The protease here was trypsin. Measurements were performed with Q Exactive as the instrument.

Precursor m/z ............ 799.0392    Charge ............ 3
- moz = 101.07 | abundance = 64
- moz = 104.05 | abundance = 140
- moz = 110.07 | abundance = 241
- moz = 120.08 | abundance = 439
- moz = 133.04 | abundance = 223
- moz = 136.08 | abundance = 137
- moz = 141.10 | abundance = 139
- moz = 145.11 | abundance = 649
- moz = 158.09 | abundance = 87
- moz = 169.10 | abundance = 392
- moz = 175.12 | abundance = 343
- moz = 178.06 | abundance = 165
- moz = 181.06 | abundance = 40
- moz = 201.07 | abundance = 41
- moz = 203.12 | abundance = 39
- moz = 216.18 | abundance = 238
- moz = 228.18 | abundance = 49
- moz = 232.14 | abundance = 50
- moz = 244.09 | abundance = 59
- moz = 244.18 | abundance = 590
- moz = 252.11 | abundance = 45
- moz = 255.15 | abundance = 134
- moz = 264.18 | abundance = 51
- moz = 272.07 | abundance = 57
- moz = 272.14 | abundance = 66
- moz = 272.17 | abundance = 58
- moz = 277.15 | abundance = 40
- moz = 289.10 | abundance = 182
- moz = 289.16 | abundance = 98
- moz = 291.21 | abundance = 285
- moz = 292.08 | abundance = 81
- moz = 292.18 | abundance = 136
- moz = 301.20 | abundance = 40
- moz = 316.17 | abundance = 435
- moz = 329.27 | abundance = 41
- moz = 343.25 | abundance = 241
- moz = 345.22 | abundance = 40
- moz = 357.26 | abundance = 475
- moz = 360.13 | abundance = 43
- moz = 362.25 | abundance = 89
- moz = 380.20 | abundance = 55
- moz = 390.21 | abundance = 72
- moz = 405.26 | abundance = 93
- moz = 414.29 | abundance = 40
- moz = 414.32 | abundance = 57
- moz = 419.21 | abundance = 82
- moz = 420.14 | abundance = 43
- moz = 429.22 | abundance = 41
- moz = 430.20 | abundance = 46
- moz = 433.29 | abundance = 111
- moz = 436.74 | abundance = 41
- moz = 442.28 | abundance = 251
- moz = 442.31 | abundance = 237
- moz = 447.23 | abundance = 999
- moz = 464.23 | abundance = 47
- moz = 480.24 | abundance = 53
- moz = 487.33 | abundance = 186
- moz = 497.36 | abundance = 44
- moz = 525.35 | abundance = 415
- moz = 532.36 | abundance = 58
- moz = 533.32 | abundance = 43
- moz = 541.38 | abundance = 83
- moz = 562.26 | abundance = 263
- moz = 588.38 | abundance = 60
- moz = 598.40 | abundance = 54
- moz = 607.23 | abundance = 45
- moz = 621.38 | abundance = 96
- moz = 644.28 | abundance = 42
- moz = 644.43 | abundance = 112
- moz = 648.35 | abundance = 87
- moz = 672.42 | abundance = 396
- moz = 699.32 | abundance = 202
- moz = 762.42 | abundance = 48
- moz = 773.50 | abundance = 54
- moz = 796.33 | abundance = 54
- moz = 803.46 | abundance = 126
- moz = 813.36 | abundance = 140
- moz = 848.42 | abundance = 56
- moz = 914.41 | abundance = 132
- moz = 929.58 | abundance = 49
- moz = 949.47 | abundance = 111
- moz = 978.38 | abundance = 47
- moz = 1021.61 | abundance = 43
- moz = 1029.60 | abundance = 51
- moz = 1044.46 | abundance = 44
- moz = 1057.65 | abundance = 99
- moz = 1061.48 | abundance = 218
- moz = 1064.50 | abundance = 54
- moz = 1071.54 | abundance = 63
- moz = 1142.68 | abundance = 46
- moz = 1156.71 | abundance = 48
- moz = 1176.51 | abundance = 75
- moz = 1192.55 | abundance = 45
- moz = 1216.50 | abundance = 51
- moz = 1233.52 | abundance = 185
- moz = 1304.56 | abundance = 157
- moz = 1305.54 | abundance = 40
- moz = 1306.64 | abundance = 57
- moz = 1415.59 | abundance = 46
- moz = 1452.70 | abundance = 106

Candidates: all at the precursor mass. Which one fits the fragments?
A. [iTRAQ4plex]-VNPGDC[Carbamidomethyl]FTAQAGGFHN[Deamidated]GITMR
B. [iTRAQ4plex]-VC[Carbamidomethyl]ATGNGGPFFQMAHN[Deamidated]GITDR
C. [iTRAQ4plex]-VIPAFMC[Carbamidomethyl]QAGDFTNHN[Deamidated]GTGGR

The answer is C, [iTRAQ4plex]-VIPAFMC[Carbamidomethyl]QAGDFTNHN[Deamidated]GTGGR. b and y ions matched: 3 for A, 2 for B and 18 for C.

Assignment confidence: very strong, 99%
Assignments:
immonium Q 101.07
immonium M 104.05
immonium H 110.07
immonium F 120.08
immonium C(cam) 133.04
int. PA-CO 141.10
whole tag 145.11
y1-NH3 158.09
int. PA 169.10
y1 175.12
a1 216.18
y2 232.14
int. AGD 244.09
b1 244.18
int. NH 252.11
y3-NH3 272.14
int. C[Carbamidomethyl]Q 289.10
y3 289.16
int. MC[Carbamidomethyl] 292.08
int. PAF 316.17
a2 329.27
b2 357.26
int. C[Carbamidomethyl]QA 360.13
y4 390.21
int. MC[Carbamidomethyl]Q 420.14
y5-H2O 429.22
y5-NH3 430.20
y5 447.23
a4 497.36
b4 525.35
y6 562.26
int. PAFMC[Carbamidomethyl] 607.23
a5 644.43
b5 672.42
y7 699.32
y8-NH3 796.33
b6 803.46
y8 813.36
y9 914.41
y10-NH3 1044.46
y10 1061.48
y11 1176.51
y12-NH3 1216.50
y12 1233.52
y13 1304.56
y14-NH3 1415.59